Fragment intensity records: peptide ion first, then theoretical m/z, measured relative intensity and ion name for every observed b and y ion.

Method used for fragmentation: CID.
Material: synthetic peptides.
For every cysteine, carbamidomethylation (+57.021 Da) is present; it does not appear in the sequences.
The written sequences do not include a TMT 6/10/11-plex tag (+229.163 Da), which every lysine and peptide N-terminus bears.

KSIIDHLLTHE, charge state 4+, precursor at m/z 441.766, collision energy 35
148.06 80 y1
193.59 10 y3^2+
285.12 110 y2
294.22 40 b1^2+
306.67 60 y5^2+
326.51 10 y8^3+
337.73 20 b2^2+
364.20 20 y9^3+
375.20 150 y6^2+
384.91 779 b6^3+
386.17 170 y3
393.21 150 y10^3+
394.28 250 b3^2+
422.60 330 b7^3+
432.71 250 y7^2+
450.82 90 b4^2+
460.30 90 b8^3+
489.26 60 y8^2+
493.98 60 b9^3+
499.25 509 y4
508.33 809 b5^2+
539.67 260 b10^3+
545.80 90 y9^2+
576.86 999 b6^2+
589.31 70 y10^2+
612.34 280 y5
633.40 70 b7^2+
689.94 120 b8^2+
740.47 70 b9^2+

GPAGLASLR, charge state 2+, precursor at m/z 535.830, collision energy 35
175.12 330 y1
287.19 350 b1
288.20 110 y2
375.24 70 y3
384.24 40 b2
392.74 30 y8^2+
446.27 120 y4
455.28 130 b3
512.30 549 b4
559.36 40 y5
616.38 150 y6
625.39 709 b5
687.41 40 y7
696.42 869 b6
783.46 799 b7
784.47 999 y8
896.54 450 b8

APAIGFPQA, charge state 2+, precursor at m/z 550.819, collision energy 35
218.11 10 y2
301.21 20 b1
315.17 739 y3
462.23 40 y4
469.30 50 b3
519.26 130 y5
582.38 110 b4
632.34 50 y6
639.40 30 b5
786.47 999 b6
800.43 20 y8

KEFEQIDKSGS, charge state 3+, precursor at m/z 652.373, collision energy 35
294.22 32 b1^2+
358.74 273 b2^2+
361.70 21 y5^2+
418.24 84 y6^2+
432.27 158 b3^2+
482.27 21 y7^2+
496.79 568 b4^2+
546.79 179 y8^2+
560.82 599 b5^2+
587.43 95 b1
607.36 579 y4
617.37 410 b6^2+
620.32 168 y9^2+
674.88 999 b7^2+
684.85 11 y10^2+
716.47 74 b2
722.39 284 y5
835.47 210 y6
853.51 32 b8^2+
863.54 147 b3
963.53 126 y7
992.58 53 b4
1092.57 53 y8
1120.64 32 b5
1233.72 21 b6
1239.64 53 y9
1348.75 21 b7
1368.68 11 y10

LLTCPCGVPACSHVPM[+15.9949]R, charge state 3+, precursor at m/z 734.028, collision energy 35
328.17 25 y5^2+
343.25 37 b1
371.69 12 y6^2+
419.21 337 y3
451.70 50 y7^2+
456.34 87 b2
487.22 62 y8^2+
518.28 100 y4
535.75 874 y9^2+
557.39 87 b3
585.28 25 y10^2+
613.79 62 y11^2+
655.33 62 y5
717.42 637 b4
742.37 62 y6
814.47 12 b5
822.35 25 y14^2+
841.90 350 b13^2+
872.87 12 y15^2+
891.44 674 b14^2+
902.40 87 y7
929.41 25 y16^2+
939.96 12 b15^2+
973.43 62 y8
974.50 112 b6
1013.48 75 b16^2+
1031.52 337 b7
1070.49 999 y9
1130.59 587 b8
1169.56 12 y10
1226.58 37 y11
1298.68 12 b10

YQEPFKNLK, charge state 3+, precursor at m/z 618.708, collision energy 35
376.28 322 y1
393.23 102 b1
480.83 102 y4^2+
489.36 135 y2
521.29 169 b2
554.37 68 y5^2+
602.89 830 y6^2+
603.40 999 y3
626.36 68 b6^2+
650.33 372 b3
667.42 119 y7^2+
683.38 135 b7^2+
731.45 237 y8^2+
739.92 135 b8^2+
747.39 34 b4
894.46 34 b5
1204.78 17 y6

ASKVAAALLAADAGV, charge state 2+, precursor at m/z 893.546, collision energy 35
529.34 200 b7^2+
585.88 380 b8^2+
642.43 420 b9^2+
677.94 509 b10^2+
713.46 260 b11^2+
745.50 10 b3
770.98 999 b12^2+
806.50 519 b13^2+
835.01 310 b14^2+
844.57 30 b4
915.60 30 b5
986.64 40 b6
1057.68 60 b7
1170.76 70 b8
1283.85 60 b9
1354.88 30 b10

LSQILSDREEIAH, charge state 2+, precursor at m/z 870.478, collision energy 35
340.20 10 y3
343.25 80 b1
430.29 60 b2
558.34 160 b3
571.84 20 b8^2+
598.28 30 y5
636.36 50 b9^2+
671.43 180 b4
699.35 10 y12^2+
700.88 480 b10^2+
754.38 440 y6
757.42 440 b11^2+
784.51 220 b5
792.94 999 b12^2+
956.44 120 y8
986.57 440 b7
1069.53 150 y9
1142.67 20 b8
1182.61 80 y10
1271.72 30 b9
1310.67 30 y11
1397.70 150 y12
1400.76 70 b10
1513.84 90 b11
1584.88 270 b12

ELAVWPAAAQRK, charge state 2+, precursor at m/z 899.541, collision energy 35
359.21 140 b1
376.28 130 y1
472.30 280 b2
485.80 10 y7^2+
532.38 20 y2
543.33 699 b3
578.84 70 y8^2+
628.38 30 y9^2+
642.40 739 b4
660.44 30 y3
711.91 120 b11^2+
720.44 370 y11^2+
731.47 90 y4
802.51 90 y5
828.48 500 b5
873.55 80 y6
925.53 20 b6
970.60 999 y7
996.57 20 b7
1067.61 20 b8
1138.65 40 b9
1156.68 719 y8
1255.75 260 y9
1266.70 30 b10
1326.78 270 y10
1422.81 70 b11
1439.87 110 y11

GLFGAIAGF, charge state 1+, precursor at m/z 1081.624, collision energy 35
400.28 190 b2
547.34 262 b3
604.37 333 b4
675.40 999 b5
788.49 904 b6
859.52 571 b7
916.55 214 b8

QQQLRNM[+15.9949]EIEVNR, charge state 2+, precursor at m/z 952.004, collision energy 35
358.23 71 b1
388.23 571 y3
486.29 143 b2
517.27 143 y4
614.35 143 b3
630.36 999 y5
727.43 143 b4
758.39 143 b10^2+
759.40 143 y6
807.93 71 b11^2+
864.95 214 b12^2+
883.53 357 b5
906.43 143 y7
997.57 143 b6
1020.48 71 y8
1273.65 357 b8
1515.78 285 b10
1728.89 143 b12